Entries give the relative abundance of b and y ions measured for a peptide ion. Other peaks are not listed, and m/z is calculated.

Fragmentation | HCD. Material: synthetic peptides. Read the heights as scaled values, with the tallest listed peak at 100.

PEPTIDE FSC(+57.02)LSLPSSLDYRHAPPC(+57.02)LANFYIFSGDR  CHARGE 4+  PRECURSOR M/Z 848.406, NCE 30
- [175.119, 45] (y1)
- [235.108, 23] (b2)
- [347.167, 14] (y3)
- [395.138, 27] (b3)
- [434.199, 37] (y4)
- [508.222, 7] (b4)
- [581.268, 100] (y5)
- [595.254, 5] (b5)
- [694.352, 84] (y6)
- [708.339, 8] (b6)
- [780.369, 11] (y13++)
- [828.896, 59] (y14++)
- [832.398, 8] (b14++)
- [857.415, 82] (y7)
- [895.096, 14] (y23+++)
- [964.970, 5] (b17++)
- [999.496, 8] (y26+++)
- [1004.484, 27] (y8)
- [1092.526, 21] (y18++)
- [1092.539, 21] (b10)
- [1101.527, 5] (b19++)
- [1118.526, 38] (y9)
- [1150.039, 7] (y19++)
- [1189.564, 25] (y10)
- [1194.067, 9] (b21++)
- [1267.601, 6] (b22++)
- [1302.648, 11] (y11)
- [1342.140, 25] (y23++)

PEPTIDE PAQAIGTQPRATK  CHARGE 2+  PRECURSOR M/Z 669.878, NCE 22
- [297.156, 28] (b3)
- [368.193, 45] (b4)
- [481.277, 67] (b5)
- [538.298, 11] (b6)
- [572.352, 44] (y5)
- [585.833, 52] (y11++)
- [596.825, 11] (b12++)
- [621.352, 21] (y12++)
- [767.405, 35] (b8)
- [801.458, 9] (y7)
- [858.479, 100] (y8)
- [971.563, 37] (y9)
- [1042.600, 33] (y10)

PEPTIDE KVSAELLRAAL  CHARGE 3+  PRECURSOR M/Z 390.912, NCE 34
- [132.102, 47] (y1)
- [203.139, 5] (y2)
- [228.171, 8] (b2)
- [258.145, 2] (b5++)
- [272.184, 1] (y5++)
- [274.176, 1] (y3)
- [315.203, 7] (b3)
- [328.726, 1] (y6++)
- [371.229, 1] (b7++)
- [386.240, 26] (b4)
- [430.277, 54] (y4)
- [449.279, 18] (b8++)
- [484.798, 10] (b9++)
- [515.282, 30] (b5)
- [520.317, 7] (b10++)
- [543.361, 100] (y5)
- [628.366, 7] (b6)
- [656.445, 33] (y6)

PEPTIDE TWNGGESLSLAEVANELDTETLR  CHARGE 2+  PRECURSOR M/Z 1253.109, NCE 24
- [175.119, 20] (y1)
- [288.134, 18] (b2)
- [288.203, 6] (y2)
- [389.251, 25] (y3)
- [402.177, 6] (b3)
- [459.199, 5] (b4)
- [516.220, 3] (b5)
- [518.293, 12] (y4)
- [619.341, 31] (y5)
- [645.263, 16] (b6)
- [732.295, 8] (b7)
- [734.368, 40] (y6)
- [845.379, 18] (b8)
- [847.452, 33] (y7)
- [932.411, 14] (b9)
- [976.495, 25] (y8)
- [1045.495, 10] (b10)
- [1052.524, 7] (y20++)
- [1090.537, 54] (y9)
- [1109.545, 18] (y21++)
- [1116.532, 15] (b11)
- [1161.575, 100] (y10)
- [1202.585, 3] (y22++)
- [1245.575, 30] (b12)
- [1260.643, 49] (y11)
- [1344.643, 20] (b13)
- [1389.686, 55] (y12)
- [1415.680, 9] (b14)
- [1460.723, 79] (y13)
- [1573.807, 30] (y14)
- [1660.839, 58] (y15)
- [1773.923, 10] (y16)
- [1860.955, 13] (y17)

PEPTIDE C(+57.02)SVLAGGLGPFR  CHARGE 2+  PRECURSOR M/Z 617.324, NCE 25
- [175.119, 3] (y1)
- [248.070, 24] (b2)
- [322.187, 1] (y2)
- [347.138, 59] (b3)
- [419.240, 7] (y3)
- [444.259, 3] (y9++)
- [460.222, 21] (b4)
- [476.262, 22] (y4)
- [493.793, 3] (y10++)
- [531.260, 13] (b5)
- [588.281, 2] (b6)
- [589.346, 6] (y5)
- [645.302, 3] (b7)
- [646.367, 17] (y6)
- [703.389, 100] (y7)
- [758.387, 3] (b8)
- [774.426, 96] (y8)
- [815.408, 2] (b9)
- [887.510, 83] (y9)
- [986.578, 28] (y10)
- [1059.529, 1] (b11)
- [1073.610, 5] (y11)

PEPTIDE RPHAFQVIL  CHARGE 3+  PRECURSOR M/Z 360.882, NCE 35
- [132.102, 53] (y1)
- [196.114, 9] (b3++)
- [231.632, 29] (b4++)
- [254.161, 42] (b2)
- [305.166, 28] (b5++)
- [369.196, 55] (b6++)
- [391.220, 21] (b3)
- [462.257, 57] (b4)
- [609.326, 100] (b5)
- [737.384, 66] (b6)
- [836.453, 9] (b7)

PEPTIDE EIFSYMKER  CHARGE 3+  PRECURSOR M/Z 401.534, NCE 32
- [175.119, 100] (y1)
- [243.134, 2] (b2)
- [282.152, 7] (y4++)
- [304.162, 13] (y2)
- [363.684, 27] (y5++)
- [407.200, 58] (y6++)
- [432.257, 41] (y3)
- [480.734, 17] (y7++)
- [563.297, 73] (y4)
- [726.360, 35] (y5)
- [813.392, 28] (y6)
- [960.461, 1] (y7)

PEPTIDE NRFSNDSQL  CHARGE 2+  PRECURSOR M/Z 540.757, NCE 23
- [132.102, 32] (y1)
- [260.160, 24] (y2)
- [271.151, 32] (b2)
- [347.193, 8] (y3)
- [367.664, 45] (b6++)
- [411.180, 62] (b7++)
- [418.220, 13] (b3)
- [462.219, 2] (y4)
- [475.210, 46] (b8++)
- [505.252, 17] (b4)
- [619.295, 32] (b5)
- [734.322, 98] (b6)
- [810.363, 9] (y7)
- [821.354, 100] (b7)
- [949.412, 86] (b8)

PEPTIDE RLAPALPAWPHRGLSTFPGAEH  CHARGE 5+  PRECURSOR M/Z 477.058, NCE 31
- [156.077, 46] (y1)
- [219.645, 1] (b4++)
- [255.163, 1] (b5++)
- [255.619, 32] (y5++)
- [270.192, 2] (b2)
- [285.119, 6] (y2)
- [311.705, 1] (b6++)
- [329.153, 1] (y6++)
- [341.230, 22] (b3)
- [356.156, 5] (y3)
- [360.232, 1] (b7++)
- [395.750, 1] (b8++)
- [413.178, 15] (y4)
- [436.886, 1] (y12+++)
- [438.282, 1] (b4)
- [469.237, 3] (y13+++)
- [488.790, 1] (b9++)
- [509.319, 100] (b5)
- [510.231, 40] (y5)
- [512.969, 1] (b14+++)
- [531.264, 3] (y14+++)
- [541.979, 1] (b15+++)
- [575.662, 1] (b16+++)
- [586.296, 1] (y11++)
- [587.294, 11] (y16+++)
- [622.404, 22] (b6)
- [654.826, 4] (y12++)
- [657.299, 2] (y6)
- [703.352, 28] (y13++)
- [790.493, 7] (b8)
- [796.392, 7] (y14++)
- [812.465, 1] (b15++)
- [831.910, 4] (y15++)
- [845.379, 1] (y8)
- [862.989, 1] (b16++)
- [880.437, 1] (y16++)
- [976.573, 2] (b9)

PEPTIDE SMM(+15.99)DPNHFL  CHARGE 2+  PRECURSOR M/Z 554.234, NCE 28
- [132.102, 28] (y1)
- [219.080, 30] (b2)
- [279.170, 12] (y2)
- [366.115, 10] (b3)
- [415.152, 5] (b7++)
- [416.229, 15] (y3)
- [445.197, 25] (y7++)
- [481.142, 13] (b4)
- [510.717, 19] (y8++)
- [530.272, 7] (y4)
- [627.325, 72] (y5)
- [742.352, 42] (y6)
- [829.297, 11] (b7)
- [889.387, 100] (y7)

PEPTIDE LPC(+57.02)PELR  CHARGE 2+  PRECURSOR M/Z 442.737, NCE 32
- [175.119, 7] (y1)
- [211.144, 5] (b2)
- [257.653, 3] (y4++)
- [288.203, 23] (y2)
- [337.668, 8] (y5++)
- [371.175, 5] (b3)
- [386.195, 52] (y6++)
- [417.246, 3] (y3)
- [514.298, 100] (y4)
- [597.270, 1] (b5)
- [674.329, 49] (y5)
- [771.382, 25] (y6)

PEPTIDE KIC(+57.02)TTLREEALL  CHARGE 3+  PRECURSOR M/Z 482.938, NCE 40
- [132.102, 100] (y1)
- [242.186, 8] (b2)
- [245.186, 8] (y2)
- [402.217, 2] (b3)
- [437.252, 4] (b7++)
- [501.774, 7] (b8++)
- [503.265, 2] (b4)
- [566.295, 37] (b9++)
- [601.814, 14] (b10++)
- [658.356, 1] (b11++)
- [717.396, 2] (b6)
- [1002.540, 2] (b8)
- [1131.583, 13] (b9)
- [1202.620, 6] (b10)

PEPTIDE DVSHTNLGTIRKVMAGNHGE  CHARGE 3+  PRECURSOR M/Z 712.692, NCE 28
- [148.060, 100] (y1)
- [215.103, 31] (b2)
- [342.141, 31] (y3)
- [439.194, 20] (b4)
- [606.319, 24] (y11++)
- [685.354, 33] (y13++)
- [798.917, 29] (y15++)
- [812.435, 22] (b15++)
- [840.946, 34] (b16++)
- [849.441, 76] (y16++)
- [897.968, 29] (b17++)
- [917.971, 30] (y17++)
- [961.487, 74] (y18++)

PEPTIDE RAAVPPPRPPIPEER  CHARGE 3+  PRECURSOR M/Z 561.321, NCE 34
- [175.119, 62] (y1)
- [248.156, 20] (b5++)
- [296.682, 4] (b6++)
- [299.183, 4] (b3)
- [304.162, 97] (y2)
- [322.174, 3] (y5++)
- [370.701, 4] (y6++)
- [398.251, 63] (b4)
- [419.227, 26] (y7++)
- [423.259, 86] (b8++)
- [471.785, 3] (b9++)
- [495.304, 5] (b5)
- [530.257, 25] (y4)
- [545.804, 3] (y9++)
- [576.854, 33] (b11++)
- [594.330, 7] (y10++)
- [625.380, 3] (b12++)
- [642.857, 45] (y11++)
- [689.409, 4] (b7)
- [689.901, 100] (b13++)
- [692.391, 4] (y12++)
- [727.909, 11] (y13++)
- [754.423, 35] (b14++)
- [763.428, 43] (y14++)
- [837.446, 96] (y7)